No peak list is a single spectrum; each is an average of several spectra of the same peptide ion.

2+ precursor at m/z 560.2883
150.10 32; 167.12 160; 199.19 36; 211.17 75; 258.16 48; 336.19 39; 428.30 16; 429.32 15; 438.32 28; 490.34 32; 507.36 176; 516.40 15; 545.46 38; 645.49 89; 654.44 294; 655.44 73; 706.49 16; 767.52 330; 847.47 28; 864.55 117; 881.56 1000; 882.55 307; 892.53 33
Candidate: THNLFGQFR (almost certain, 99%)
Modified residues: none
Cleavages seen: 4 of 8
Stretches of unproven order: T1-H2, G6-R9
What each peak is: 211.17 = a2; 336.19 = b3-NH3; 438.32 = a4; 490.34 = y4-NH3; 507.36 = y4; 654.44 = y5; 655.44 = y5 M+1; 767.52 = y6; 864.55 = y7-NH3; 881.56 = y7; 882.55 = y7 M+1

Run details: Derived from Zea mays. The peptide ions were fragmented by HCD. Expect fragment mass errors of up to 0.5 m/z.